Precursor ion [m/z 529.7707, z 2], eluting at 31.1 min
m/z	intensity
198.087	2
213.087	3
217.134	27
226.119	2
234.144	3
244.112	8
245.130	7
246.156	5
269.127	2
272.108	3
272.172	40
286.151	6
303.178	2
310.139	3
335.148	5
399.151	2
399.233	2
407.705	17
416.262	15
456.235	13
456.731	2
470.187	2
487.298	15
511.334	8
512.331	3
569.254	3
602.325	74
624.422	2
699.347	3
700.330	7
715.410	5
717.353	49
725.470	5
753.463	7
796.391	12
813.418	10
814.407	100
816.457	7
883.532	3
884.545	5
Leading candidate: FPPN[Deamidated]GEAVAR
Reliability: secure
Modifications: deamidation on N4 | Molecular formula: C47H71N13O15 | Monoisotopic mass: 1057.5193 Da | Mass error: +7.2 ppm | Intensity explained: 70% | Species: Leishmania mexicana | Measured neutral mass: 1057.527 Da
Interpreted peaks: 246.156 (y2), 416.262 (y4), 602.325 (y6), 717.353 (y7), 814.407 (y8), 407.705 (y8(2+)), 456.235 (y9(2+)), 245.130 (b2), 399.233 (y4-NH3), 699.347 (y7-H2O), 700.330 (y7-NH3), 796.391 (y8-H2O), 217.134 (a2), 213.087 (int(PN[Deamidated])), 310.139 (int(PPN[Deamidated])), 399.151 (int(PN[Deamidated]GE)), 470.187 (int(PN[Deamidated]GEA)), 569.254 (int(PN[Deamidated]GEAV))

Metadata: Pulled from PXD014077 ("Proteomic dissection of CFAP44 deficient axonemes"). The sample is from Leishmania mexicana MHOM/GT/2001/U1103. Conditions of this sample: strain: MHOM/GT/2001/U1103 Cas9 T7; material: flagellar skeletons (axonemes) of promastigotes; genotype: parental (Cas9 T7); extract: detergent- and salt-insoluble flagellar skeleton fraction. Protein cleavage by trypsin. The instrument was Q Exactive, and the fragmentation method was HCD.